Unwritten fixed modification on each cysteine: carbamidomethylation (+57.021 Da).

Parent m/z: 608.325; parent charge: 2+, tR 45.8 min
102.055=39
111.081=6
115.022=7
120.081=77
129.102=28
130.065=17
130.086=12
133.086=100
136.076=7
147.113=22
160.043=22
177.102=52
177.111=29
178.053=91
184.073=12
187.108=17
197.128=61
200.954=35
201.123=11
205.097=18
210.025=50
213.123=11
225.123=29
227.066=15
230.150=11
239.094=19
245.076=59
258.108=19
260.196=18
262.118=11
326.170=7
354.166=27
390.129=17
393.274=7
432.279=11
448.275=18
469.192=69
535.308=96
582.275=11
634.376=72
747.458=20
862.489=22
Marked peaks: immonium E 102.055; y1-H2O 129.102; y1-NH3 130.086; y1 147.113; a2 197.128; b2 225.123; y2 260.196; a3 326.170; b3 354.166; y4 448.275; b4 469.192; y5 535.308; b5 582.275; y6 634.376; y7 747.458; y8 862.489
Peptide call: [-17.0265]-QLEDLVSSTLK
How sure: very strong
Monoisotopic mass: 1214.6394 Da; Intensity explained: 43%; Cleavages seen: 8 of 10; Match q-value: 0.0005; Species: Macrostomum lignano; Neutral mass: 1214.635 Da

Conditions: The biological source of the sample is Macrostomum lignano. Digested with trypsin. Fragmentation: HCD; instrument: Q Exactive.